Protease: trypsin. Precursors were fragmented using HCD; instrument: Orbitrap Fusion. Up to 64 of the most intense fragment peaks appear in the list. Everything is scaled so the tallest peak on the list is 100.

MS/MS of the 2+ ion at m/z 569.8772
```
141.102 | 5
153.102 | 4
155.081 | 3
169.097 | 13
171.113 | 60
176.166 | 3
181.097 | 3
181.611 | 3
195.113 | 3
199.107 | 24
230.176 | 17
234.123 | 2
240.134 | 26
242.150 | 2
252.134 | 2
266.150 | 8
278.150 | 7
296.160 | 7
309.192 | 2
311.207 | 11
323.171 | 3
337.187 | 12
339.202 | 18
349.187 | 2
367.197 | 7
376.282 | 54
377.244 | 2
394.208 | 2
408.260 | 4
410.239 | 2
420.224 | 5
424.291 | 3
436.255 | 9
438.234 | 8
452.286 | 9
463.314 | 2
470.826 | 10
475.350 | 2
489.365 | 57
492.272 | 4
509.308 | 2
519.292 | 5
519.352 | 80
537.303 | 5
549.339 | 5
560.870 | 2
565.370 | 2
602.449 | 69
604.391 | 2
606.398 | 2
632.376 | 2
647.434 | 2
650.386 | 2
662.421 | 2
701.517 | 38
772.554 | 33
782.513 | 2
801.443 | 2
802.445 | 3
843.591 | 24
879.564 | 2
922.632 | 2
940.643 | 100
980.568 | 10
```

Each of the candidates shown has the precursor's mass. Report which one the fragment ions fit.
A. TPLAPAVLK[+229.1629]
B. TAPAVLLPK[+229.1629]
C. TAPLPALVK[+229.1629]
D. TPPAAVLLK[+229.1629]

D: TPPAAVLLK[+229.1629].

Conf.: near certain
Assigned peaks:
- 141.102: internal PA-28
- 169.097: internal PA
- 171.113: a_2
- 181.097: b_2-18
- 195.113: internal PP
- 199.107: b_2
- 240.134: internal PAA
- 242.150: internal AAV
- 266.150: internal PPA
- 278.150: b_3-18
- 296.160: b_3
- 337.187: internal PPAA
- 339.202: a_4
- 349.187: b_4-18
- 367.197: b_4
- 376.282: y_1
- 410.239: a_5
- 420.224: b_5-18
- 436.255: internal PPAAV
- 438.234: b_5
- 452.286: internal PAAVL
- 470.826: y_7^2
- 489.365: y_2
- 509.308: a_6
- 519.292: b_6-18
- 519.352: y_8^2
- 537.303: b_6
- 549.339: internal PPAAVL
- 560.870: parent-18^2
- 565.370: internal PAAVLL
- 602.449: y_3
- 632.376: b_7-18
- 650.386: b_7
- 701.517: y_4
- 772.554: y_5
- 843.591: y_6
- 940.643: y_7